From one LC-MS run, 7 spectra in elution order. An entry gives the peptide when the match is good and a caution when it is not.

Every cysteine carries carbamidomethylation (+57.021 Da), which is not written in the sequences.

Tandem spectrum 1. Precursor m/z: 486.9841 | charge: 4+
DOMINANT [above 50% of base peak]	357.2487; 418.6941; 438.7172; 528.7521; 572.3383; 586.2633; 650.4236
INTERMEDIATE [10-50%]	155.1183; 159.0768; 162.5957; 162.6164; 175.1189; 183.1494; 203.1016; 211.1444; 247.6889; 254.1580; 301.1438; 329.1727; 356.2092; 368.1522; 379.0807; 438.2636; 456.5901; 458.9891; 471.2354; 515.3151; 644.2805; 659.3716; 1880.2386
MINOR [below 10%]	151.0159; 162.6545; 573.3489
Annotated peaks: int(SA) = 159.0768 | int(PL-CO) = 183.1494 | int(PL) = 211.1444 | y3 = 357.2487 | b8++ = 471.2354 | y5 = 515.3151 | b9++ = 528.7521 | y6 = 572.3383 | b10++ = 586.2633 | y7 = 659.3716
Possible sequences: {"RKPDEISDDDDSGSAPLK": "90%"}
Formula: C79H129N23O34
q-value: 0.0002

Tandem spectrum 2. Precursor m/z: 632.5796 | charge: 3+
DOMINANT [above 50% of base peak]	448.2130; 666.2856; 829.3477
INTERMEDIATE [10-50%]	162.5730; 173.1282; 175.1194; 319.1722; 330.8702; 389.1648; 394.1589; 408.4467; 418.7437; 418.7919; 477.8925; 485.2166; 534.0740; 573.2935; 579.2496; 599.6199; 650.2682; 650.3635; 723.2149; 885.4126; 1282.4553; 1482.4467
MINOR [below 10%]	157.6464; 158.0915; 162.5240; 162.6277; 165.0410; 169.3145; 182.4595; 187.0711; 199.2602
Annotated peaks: y1-NH3 = 158.0915 | y1 = 175.1194 | int(EG) = 187.0711 | y3 = 319.1722 | y4 = 448.2130 | y5 = 579.2496 | y6 = 666.2856 | y7 = 829.3477
Possible sequences: {"S(ph)RTTSLS(ph)SSYSMEGSR": "10%", "SRTTS(ph)LS(ph)SSYSMEGSR": "10%", "S(ph)RTTS(ph)LSSSYSMEGSR": "5%", "SRTTSLS(ph)S(ph)SYSMEGSR": "5%"}
Too few site-determining ions to place the modification firmly.

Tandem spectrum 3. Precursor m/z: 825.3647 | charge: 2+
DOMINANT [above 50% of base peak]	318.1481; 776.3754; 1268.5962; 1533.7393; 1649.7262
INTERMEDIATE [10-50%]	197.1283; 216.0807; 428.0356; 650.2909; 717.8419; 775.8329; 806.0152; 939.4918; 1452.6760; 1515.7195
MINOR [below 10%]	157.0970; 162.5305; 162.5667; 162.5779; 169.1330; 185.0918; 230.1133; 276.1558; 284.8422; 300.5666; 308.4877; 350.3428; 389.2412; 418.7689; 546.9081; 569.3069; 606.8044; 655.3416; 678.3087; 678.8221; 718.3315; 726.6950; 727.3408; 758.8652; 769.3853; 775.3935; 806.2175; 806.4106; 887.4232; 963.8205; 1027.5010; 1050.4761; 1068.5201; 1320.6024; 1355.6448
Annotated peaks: a2 = 169.1330 | b2 = 197.1283 | y2 = 276.1558 | y3 = 389.2412 | y5 = 655.3416 | y6 = 769.3853 | y13++ = 775.8329 | p-H3PO4++ = 776.3754 | y8 = 939.4918 | y11-H3PO4 = 1268.5962 | y13-H3PO4 = 1452.6760 | p = 1649.7262
Possible sequences: {"VPSS(ph)MEGINHELEK": "60%", "VPS(ph)SMEGINHELEK": "35%"}
Too few site-determining ions to place the modification firmly.

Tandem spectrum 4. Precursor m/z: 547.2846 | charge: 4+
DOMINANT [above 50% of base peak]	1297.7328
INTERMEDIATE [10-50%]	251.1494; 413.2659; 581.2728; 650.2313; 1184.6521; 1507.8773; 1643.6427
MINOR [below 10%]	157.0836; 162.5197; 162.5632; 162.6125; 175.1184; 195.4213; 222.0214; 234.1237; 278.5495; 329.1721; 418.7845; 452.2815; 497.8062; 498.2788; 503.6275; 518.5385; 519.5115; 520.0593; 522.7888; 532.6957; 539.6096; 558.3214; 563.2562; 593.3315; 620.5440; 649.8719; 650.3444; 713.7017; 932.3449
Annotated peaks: y1 = 175.1184 | b2 = 251.1494 | y7++ = 452.2815 | p-H3PO4++++ = 522.7888 | y9++ = 558.3214 | b5-H2O = 563.2562 | b5 = 581.2728 | y10-H3PO4 = 1184.6521 | y11-H3PO4 = 1297.7328 | y13-H3PO4 = 1507.8773
Possible sequences: {"LHSQDPLLS(ph)PDKMLSLRR": "90%"}
Formula: C91H157N28O30PS
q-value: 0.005

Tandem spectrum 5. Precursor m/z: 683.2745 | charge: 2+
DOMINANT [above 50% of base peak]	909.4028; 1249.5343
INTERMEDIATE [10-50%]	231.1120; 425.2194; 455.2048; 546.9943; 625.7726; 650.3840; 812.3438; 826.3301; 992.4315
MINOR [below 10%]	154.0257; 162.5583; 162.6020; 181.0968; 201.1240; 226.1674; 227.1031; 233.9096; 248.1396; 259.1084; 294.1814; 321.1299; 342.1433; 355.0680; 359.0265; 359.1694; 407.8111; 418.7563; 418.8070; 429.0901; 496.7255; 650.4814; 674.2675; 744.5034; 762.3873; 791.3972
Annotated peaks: int(PE) = 227.1031 | a2 = 248.1396 | b2-NH3 = 259.1084 | y2 = 294.1814 | b3-H3PO4 = 359.1694 | y3 = 425.2194 | y7++ = 455.2048 | y8-H3PO4++ = 496.7255 | p-H2O++ = 674.2675 | y6 = 812.3438 | y7 = 909.4028 | y8-H3PO4 = 992.4315
Possible sequences: {"QFT(ph)PEEEMFK": "99%"}
Formula: C58H85N12O22PS
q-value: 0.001

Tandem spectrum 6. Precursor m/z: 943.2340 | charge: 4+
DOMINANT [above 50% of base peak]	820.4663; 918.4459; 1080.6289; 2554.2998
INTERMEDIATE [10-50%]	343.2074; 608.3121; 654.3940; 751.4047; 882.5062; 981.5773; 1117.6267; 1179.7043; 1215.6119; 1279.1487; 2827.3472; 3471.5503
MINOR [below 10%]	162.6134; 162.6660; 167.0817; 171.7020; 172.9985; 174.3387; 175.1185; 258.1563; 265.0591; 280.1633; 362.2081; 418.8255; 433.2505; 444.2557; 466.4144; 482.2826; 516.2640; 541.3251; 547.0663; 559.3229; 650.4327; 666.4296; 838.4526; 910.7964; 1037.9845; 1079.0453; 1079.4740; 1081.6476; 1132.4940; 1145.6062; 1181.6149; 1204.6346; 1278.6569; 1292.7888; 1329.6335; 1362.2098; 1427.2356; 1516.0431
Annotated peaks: y1 = 175.1185 | b2 = 258.1563 | int(PS(ph)) = 265.0591 | y3 = 343.2074 | y7-H3PO4++ = 362.2081 | y4 = 444.2557 | b9-H2O++ = 482.2826 | y9++ = 516.2640 | y11-H3PO4++ = 559.3229 | y11++ = 608.3121 | y6 = 654.3940 | b6 = 666.4296 | y8-H3PO4 = 820.4663 | b8 = 882.5062 | y8 = 918.4459 | b9 = 981.5773 | b10 = 1080.6289 | y11-H3PO4 = 1117.6267 | b11 = 1179.7043 | b22-H2O++ = 1204.6346 | y11 = 1215.6119 | b12 = 1292.7888
Possible sequences: {"TRPVLVESVVVLEEEDETTKATEPSLPS(ph)PLTPAR": "90%"}
Formula: C161H270N41O60P
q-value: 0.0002

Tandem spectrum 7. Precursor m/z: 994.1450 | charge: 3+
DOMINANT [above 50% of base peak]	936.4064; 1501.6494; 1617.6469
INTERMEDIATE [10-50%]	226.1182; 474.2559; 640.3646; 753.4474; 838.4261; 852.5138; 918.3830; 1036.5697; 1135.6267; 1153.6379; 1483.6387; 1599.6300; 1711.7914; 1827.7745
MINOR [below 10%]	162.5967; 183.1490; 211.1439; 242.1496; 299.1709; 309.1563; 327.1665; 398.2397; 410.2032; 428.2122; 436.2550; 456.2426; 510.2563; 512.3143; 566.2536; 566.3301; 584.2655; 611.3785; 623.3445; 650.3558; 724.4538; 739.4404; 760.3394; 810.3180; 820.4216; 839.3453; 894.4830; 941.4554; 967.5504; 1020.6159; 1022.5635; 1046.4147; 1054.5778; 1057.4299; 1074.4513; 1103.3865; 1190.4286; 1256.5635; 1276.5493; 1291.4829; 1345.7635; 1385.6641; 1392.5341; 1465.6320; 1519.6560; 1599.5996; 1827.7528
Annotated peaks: b2 = 242.1496 | b3 = 299.1709 | b4 = 398.2397 | int(PLPQ) = 436.2550 | y4-H2O = 456.2426 | y4 = 474.2559 | b6-NH3 = 623.3445 | b6 = 640.3646 | b7 = 753.4474 | y8-H3PO4 = 838.4261 | y7 = 839.3453 | b8 = 852.5138 | y8 = 936.4064 | b9 = 967.5504 | b10-H2O = 1036.5697 | b10 = 1054.5778 | y10 = 1190.4286 | y11 = 1291.4829
Possible sequences: {"IQGVLELVDSIPLPQSTSS(ph)PPST(ph)PTEK": "70%", "IQGVLELVDSIPLPQSTSS(ph)PPS(ph)TPTEK": "20%", "IQGVLELVDSIPLPQSTS(ph)SPPST(ph)PTEK": "5%"}
Too few site-determining ions to place the modification firmly.

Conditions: Origin (species): Carassius carassius. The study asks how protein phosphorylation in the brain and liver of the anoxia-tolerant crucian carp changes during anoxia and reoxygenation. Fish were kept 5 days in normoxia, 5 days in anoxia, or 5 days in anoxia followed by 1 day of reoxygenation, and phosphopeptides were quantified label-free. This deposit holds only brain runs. Sample conditions: material: brain; extract: phosphopeptides (TiO2 enrichment). Protease for the digest: trypsin. Instrument of acquisition: Q Exactive.